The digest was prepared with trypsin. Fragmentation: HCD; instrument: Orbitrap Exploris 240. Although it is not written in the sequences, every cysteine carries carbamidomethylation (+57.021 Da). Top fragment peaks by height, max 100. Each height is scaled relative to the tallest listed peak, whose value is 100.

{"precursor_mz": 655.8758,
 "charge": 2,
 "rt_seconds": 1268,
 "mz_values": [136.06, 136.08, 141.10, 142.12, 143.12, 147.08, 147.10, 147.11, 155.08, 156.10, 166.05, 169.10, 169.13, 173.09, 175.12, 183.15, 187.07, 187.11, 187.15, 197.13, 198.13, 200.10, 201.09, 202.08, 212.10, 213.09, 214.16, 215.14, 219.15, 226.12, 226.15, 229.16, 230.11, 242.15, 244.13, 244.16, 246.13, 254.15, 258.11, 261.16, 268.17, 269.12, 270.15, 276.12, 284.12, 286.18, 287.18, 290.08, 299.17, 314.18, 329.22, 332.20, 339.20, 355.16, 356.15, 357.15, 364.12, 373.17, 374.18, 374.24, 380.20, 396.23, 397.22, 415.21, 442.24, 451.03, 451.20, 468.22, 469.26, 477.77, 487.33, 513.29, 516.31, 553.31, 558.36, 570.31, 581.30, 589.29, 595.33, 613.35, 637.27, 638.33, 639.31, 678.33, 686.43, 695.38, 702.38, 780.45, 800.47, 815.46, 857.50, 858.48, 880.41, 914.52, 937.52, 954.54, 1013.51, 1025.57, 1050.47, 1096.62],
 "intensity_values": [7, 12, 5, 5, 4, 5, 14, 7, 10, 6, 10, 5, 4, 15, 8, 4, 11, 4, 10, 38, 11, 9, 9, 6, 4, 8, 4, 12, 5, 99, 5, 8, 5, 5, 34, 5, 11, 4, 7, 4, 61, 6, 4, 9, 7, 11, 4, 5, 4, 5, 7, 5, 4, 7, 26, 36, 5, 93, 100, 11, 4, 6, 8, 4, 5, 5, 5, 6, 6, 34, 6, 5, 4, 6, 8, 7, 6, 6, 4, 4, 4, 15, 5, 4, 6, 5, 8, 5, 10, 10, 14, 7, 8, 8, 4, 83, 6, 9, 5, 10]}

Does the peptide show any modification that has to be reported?
None to report.

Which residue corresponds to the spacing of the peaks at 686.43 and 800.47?
For a gap of 114.04, the match is asparagine (N), with residue mass 114.04.

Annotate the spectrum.
m/z 147.11: y1 +K
m/z 374.24: y4 +GGL
m/z 487.33: y5 +I
m/z 558.36: y6 +A
m/z 686.43: y8 +GA
m/z 800.47: y9 +N
m/z 857.50: y10 +G
m/z 954.54: y11 +P
m/z 477.77: y11++
m/z 1025.57: y12 +A
m/z 513.29: y12++
m/z 1096.62: y13 +A
m/z 215.14: b2 +LT
m/z 286.18: b3 +A
m/z 937.52: b11
m/z 469.26: y11-NH3++
m/z 197.13: b2-H2O
m/z 268.17: b3-H2O
m/z 339.20: b4-H2O
m/z 187.15: a2
m/z 200.10: internal-GAA
m/z 226.12: internal-APG
m/z 242.15: internal-AIG
m/z 244.13: internal-TAA
m/z 299.17: internal-AIGG

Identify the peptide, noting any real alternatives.
LTAAPGNGAAIGGLK (confidence 99%)

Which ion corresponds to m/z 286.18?
The peak at m/z 286.18 comes from b3, that is, the first 3 residues (LTA), charge 1+.

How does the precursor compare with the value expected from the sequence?
Theory gives m/z 655.8750; the error is then +1.3 ppm.

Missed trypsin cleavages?
Missed sites: 0.